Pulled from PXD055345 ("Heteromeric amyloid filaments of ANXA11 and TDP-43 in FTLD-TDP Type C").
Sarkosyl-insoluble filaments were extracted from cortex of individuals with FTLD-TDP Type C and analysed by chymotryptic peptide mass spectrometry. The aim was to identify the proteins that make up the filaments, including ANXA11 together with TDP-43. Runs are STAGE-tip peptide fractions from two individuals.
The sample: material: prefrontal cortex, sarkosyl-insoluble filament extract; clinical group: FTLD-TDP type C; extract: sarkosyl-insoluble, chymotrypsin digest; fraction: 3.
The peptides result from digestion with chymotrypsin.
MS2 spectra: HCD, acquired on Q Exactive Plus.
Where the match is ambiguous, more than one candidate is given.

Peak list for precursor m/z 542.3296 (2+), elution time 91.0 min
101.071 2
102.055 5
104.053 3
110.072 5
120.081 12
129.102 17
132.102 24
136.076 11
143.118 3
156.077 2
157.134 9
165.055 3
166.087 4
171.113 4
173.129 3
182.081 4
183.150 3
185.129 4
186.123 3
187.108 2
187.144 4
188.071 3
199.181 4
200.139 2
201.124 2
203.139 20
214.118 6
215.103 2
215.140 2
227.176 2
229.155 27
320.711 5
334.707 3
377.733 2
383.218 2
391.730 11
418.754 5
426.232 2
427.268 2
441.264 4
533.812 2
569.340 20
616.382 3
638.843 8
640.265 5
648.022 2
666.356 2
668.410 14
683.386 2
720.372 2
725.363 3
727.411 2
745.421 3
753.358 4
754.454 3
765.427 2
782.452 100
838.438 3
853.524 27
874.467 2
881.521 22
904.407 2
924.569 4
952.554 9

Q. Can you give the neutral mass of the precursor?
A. Computed: 1082.645 Da. Method: (m/z − 1.00728) × 2.

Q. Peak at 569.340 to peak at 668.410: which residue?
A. Gap: 99.070 | Match: valine (V) | Residue mass: 99.068

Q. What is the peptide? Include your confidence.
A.
- LRALDVNVAL (very high)

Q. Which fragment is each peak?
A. 132.102: y1; 143.118: VA-CO internal; 171.113: VA internal; 185.129: y2-H2O; 186.123: VN-CO internal; 187.108: DV-CO internal; 203.139: y2; 214.118: VN internal; 215.103: DV internal; 334.707: b6 2+; 383.218: b7-NH3 2+; 391.730: b7 2+; 441.264: b8 2+; 533.812: parent-NH3 2+; 569.340: b5; 668.410: b6; 754.454: a7; 765.427: b7-NH3; 782.452: b7; 853.524: a8; 881.521: b8; 924.569: a9; 952.554: b9

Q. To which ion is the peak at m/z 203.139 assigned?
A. m/z: 203.139 | Ion: y2 | Description: the last 2 residues (AL), charge 1+

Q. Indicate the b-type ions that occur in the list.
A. b5, b6, b7, b8 and b9.

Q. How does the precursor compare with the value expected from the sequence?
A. The m/z should be 542.3297 in theory, so the error is -0.1 ppm.